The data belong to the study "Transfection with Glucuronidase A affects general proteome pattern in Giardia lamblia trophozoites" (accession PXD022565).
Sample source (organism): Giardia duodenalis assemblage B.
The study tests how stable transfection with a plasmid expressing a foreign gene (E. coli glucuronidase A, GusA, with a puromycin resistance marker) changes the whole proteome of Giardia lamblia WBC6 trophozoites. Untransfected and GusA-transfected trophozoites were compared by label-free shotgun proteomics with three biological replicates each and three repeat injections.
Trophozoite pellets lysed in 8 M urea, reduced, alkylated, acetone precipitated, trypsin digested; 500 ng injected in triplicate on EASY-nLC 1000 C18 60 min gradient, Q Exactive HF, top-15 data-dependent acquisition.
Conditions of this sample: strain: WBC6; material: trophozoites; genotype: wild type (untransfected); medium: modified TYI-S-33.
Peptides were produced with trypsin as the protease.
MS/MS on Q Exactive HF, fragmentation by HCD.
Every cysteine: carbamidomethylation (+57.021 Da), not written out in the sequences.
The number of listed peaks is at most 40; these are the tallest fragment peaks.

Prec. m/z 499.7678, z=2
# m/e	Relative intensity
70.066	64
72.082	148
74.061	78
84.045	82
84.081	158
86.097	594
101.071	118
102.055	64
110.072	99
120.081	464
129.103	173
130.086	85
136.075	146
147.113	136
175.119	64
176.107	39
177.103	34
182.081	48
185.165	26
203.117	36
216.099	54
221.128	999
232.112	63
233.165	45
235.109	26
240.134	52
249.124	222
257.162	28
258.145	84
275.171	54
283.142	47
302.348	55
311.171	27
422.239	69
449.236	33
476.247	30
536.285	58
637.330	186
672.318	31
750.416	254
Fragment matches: 147.113 [y1 +K], 275.171 [y2 +Q], 422.239 [y3 +F], 536.285 [y4 +N], 637.330 [y5 +T], 750.416 [y6 +I], 249.124 [b2 +TF], 129.103 [y1-H2O], 130.086 [y1-NH3], 257.162 [y2-H2O], 258.145 [y2-NH3], 74.061 [a1], 221.128 [a2], 216.099 [internal-TN], 476.247 [internal-FITN], 84.045 [imm(Q-NH3)], 84.081 [imm(K-NH3)], 86.097 [imm(L/I)], 101.071 [imm(Q)], 120.081 [imm(F)]
Peptide candidates: {"TFITNFQK": "99%"}
Explained intensity: 77%
Bond coverage: 6 of 7
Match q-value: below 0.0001
Protein: PPi-type phosphoenolpyruvate carboxykinase lobe 2 domain-containing protein (QR46_1207, A0A132NXJ2)
Location: 886-893
Taxon: Giardia duodenalis
Measured neutral mass: 997.521 Da
Residues whose order the peaks leave open: T1-F2